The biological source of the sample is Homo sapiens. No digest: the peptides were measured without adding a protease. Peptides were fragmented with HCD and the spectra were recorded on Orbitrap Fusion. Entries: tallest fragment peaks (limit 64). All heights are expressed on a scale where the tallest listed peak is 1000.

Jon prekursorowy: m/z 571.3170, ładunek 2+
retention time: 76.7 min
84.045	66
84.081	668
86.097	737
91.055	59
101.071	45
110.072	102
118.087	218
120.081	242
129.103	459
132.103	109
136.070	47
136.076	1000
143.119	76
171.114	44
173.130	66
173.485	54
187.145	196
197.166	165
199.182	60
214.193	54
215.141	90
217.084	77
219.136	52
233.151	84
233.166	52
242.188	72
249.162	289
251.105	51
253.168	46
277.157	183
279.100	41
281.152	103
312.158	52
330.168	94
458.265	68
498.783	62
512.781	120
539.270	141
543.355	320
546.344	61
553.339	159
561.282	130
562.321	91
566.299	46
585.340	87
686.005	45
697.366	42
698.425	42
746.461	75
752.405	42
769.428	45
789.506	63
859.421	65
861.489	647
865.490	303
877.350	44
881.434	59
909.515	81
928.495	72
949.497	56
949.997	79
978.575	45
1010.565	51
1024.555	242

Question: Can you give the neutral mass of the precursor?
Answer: By the relation M = (m/z − 1.00728) × 2, M is 1140.619 Da.

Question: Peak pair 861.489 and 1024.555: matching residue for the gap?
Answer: Observed 163.066, residue mass 163.063, matched to tyrosine (Y).

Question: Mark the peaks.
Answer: 118.087: y1; 281.152: y2; 752.405: y6; 865.490: y7; 978.575: y8; 277.157: b2; 546.344: b4; 746.461: b6; 861.489: b7; 1024.555: b8; 512.781: b8++; 249.162: a2; 562.321: parent-H2O++; 251.105: int(DY-CO); 279.100: int(DY); 86.097: L/I immonium; 136.076: Y immonium

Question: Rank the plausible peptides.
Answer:
#1 YLLRSLDYV - almost certain, 99%

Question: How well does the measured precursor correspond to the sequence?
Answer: Calculation gives m/z 571.3162, hence an error of +1.3 ppm.